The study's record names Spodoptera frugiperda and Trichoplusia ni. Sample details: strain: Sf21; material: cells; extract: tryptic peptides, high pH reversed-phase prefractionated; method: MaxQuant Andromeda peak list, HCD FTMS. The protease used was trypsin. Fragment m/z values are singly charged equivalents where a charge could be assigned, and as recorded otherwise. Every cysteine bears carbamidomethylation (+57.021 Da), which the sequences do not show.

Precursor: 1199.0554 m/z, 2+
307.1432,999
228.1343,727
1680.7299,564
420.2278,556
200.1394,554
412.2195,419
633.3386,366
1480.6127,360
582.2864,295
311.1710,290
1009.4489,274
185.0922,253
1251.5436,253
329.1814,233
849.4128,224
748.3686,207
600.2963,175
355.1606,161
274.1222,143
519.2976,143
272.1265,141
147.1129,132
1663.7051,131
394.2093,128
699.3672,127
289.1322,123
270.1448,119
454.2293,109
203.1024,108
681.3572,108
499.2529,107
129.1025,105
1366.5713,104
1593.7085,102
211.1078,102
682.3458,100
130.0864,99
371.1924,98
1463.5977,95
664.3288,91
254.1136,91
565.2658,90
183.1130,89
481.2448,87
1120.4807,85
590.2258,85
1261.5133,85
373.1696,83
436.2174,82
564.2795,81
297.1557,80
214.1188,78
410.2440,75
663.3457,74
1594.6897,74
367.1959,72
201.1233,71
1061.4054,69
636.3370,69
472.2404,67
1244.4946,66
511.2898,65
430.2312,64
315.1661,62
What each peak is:
147.11,y(1) +K
307.14,y(2) +C
420.23,y(3) +I
519.30,y(4) +V
633.34,y(5) +N
748.37,y(6) +D
849.41,y(7) +T
1009.45,y(8) +C
1251.54,y(10) +NQ
1366.57,y(11) +D
1480.61,y(12) +N
1593.71,y(13) +L
1680.73,y(14) +S
228.13,b(2) +NL
329.18,b(3) +T
430.23,b(4) +T
129.10,y(1)-H2O
130.09,y(1)-NH3
289.13,y(2)-H2O
1120.48,y(9)-NH3
1463.60,y(12)-NH3
1663.71,y(14)-NH3
211.11,b(2)-NH3
311.17,b(3)-H2O
412.22,b(4)-H2O
499.25,b(5)-H2O
600.30,b(6)-H2O
699.37,b(7)-H2O
200.14,a(2)
183.11,TV-H2O internal
185.09,TT-H2O internal
201.12,TV internal
203.10,TT internal
214.12,NV internal
274.12,IC internal
297.16,SLN-H2O internal
315.17,SLN internal
Ranking:
- NLTTSTVSLNDNQCTDNVICK (99%)
Modified residues: only the fixed ones
Theoretical neutral mass: 2396.0948 Da
Matched intensity: 76%
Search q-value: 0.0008
Observed mass: 2396.096 Da
Stretches of unproven order: N1-L2, S5-V7, N12-Q13